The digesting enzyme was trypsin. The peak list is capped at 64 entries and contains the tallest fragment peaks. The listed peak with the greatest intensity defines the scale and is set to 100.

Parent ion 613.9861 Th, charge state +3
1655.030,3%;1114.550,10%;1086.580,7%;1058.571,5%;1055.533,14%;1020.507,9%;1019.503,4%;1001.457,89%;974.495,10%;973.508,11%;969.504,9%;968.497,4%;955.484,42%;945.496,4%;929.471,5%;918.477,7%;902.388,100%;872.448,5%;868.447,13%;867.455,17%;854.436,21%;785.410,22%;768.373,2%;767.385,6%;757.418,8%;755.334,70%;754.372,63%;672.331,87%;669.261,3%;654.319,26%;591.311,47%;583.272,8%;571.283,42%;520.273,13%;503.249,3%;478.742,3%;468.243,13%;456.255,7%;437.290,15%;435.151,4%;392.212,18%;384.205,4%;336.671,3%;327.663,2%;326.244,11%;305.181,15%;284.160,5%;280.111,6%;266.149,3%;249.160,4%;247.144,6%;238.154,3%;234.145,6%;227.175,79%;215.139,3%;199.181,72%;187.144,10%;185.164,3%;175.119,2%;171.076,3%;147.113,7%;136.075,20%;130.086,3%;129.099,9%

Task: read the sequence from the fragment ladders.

Taking the precursor at m/z 613.9861 with its charge of 3+, we get a neutral mass of 1838.936 Da.

y ions: C-terminus first, starting mass water plus a proton (19.018):
y1 147.113: +128.095 = K
y3 305.181: +158.068 = maybe A + S, or G + T; order not shown
y4 392.212: +87.031 = S
y5 520.273: +128.061 = Q
y6 591.311: +71.038 = A
y7 754.372: +163.061 = Y
y8 867.455: +113.083 = L/I
y9 968.497: +101.042 = T
y10 1055.533: +87.036 = S
From the last y ion up to MH+: 784.41 = an unassigned stretch

Reading the b ions from the N-terminus, with a proton (1.007) as the start:
b(n) 456.255: +455.248 = an unassigned stretch
b(n) 571.283: +115.028 = D
b(n) 672.331: +101.048 = T
b(n) 785.410: +113.079 = L/I
b(n) 872.448: +87.038 = S
b(n) 973.508: +101.060 = T
b(n) 1086.580: +113.072 = L/I

From these steps alone: <gap 455.248>DTLSTLYAQS<gap 158.068>K. L stands for leucine or isoleucine, which have the same mass.

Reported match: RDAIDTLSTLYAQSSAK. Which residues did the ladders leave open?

RDAI accounts for the 455.248 gap (calc. 455.249).
SA accounts for the 158.068 gap (calc. 158.069).
Peptide mass: 1838.937 Da (calculated).

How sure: high, 99%
Annotated peaks: y1-NH3 = 130.086, immonium Y = 136.075, y1 = 147.113, TL-CO internal = 187.144, TL internal = 215.139, y3 = 305.181, b6-H2O²⁺ = 327.663, b6²⁺ = 336.671, b7-H2O²⁺ = 384.205, y4 = 392.212, b4 = 456.255, b9-NH3²⁺ = 478.742, y5-NH3 = 503.249, y5 = 520.273, b5 = 571.283, y6 = 591.311, b6-H2O = 654.319, b6 = 672.331, y7 = 754.372, a7 = 757.418, b7 = 785.410, b8-H2O = 854.436, y8 = 867.455, b8 = 872.448, a9 = 945.496, b9-H2O = 955.484, y9 = 968.497, b9 = 973.508, y10 = 1055.533, b10 = 1086.580
Apparently also in the isolation window: LLVFGDDYASK [z=2] - b2 = 227.175, y2 = 234.145, b3 = 326.244, y4 = 468.243, y5 = 583.272, y8 = 902.388, y9 = 1001.457